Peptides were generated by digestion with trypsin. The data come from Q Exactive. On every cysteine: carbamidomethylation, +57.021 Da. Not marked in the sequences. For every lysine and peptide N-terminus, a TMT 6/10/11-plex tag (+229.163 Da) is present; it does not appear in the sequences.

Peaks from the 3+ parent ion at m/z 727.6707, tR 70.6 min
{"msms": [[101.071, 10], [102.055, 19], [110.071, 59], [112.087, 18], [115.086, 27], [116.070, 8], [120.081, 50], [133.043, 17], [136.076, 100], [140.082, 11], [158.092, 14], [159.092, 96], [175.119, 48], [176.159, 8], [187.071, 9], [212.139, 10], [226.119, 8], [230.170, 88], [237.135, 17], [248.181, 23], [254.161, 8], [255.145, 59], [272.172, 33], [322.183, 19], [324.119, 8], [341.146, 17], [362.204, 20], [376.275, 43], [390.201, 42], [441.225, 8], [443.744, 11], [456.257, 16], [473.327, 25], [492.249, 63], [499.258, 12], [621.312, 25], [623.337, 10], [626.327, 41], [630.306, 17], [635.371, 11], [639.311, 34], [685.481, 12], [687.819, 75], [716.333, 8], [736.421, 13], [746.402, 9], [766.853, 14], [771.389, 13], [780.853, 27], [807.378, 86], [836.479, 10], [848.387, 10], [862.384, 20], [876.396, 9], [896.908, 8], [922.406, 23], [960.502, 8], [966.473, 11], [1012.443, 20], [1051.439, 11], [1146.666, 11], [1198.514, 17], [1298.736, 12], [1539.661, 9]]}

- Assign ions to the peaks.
  175.119 y1
272.172 y2
621.312 y4
807.378 y6
922.406 y7
1051.439 y8
1198.514 y9
390.201 b1
322.183 b3(2+)
492.249 b6(2+)
630.306 b8(2+)
687.819 b9(2+)
716.333 b10(2+)
780.853 b11(2+)
862.384 b12(2+)
158.092 y1-NH3
254.161 y2-H2O
255.145 y2-NH3
441.225 y3-NH3
626.327 b3-NH3
966.473 b6-NH3
362.204 a1
187.071 GE internal
226.119 PQ internal
341.146 PQD internal
101.071 imm Q
102.055 imm E
112.087 imm R-NH3
120.081 imm F
133.043 imm C(cam)
136.076 imm Y
159.092 imm W
230.170 whole tag

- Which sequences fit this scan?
  CPRPQDFEN[Deamidated]GEYWPR, probability 99%

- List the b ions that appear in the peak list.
  b1, b3, b6, b8, b9, b10, b11 and b12.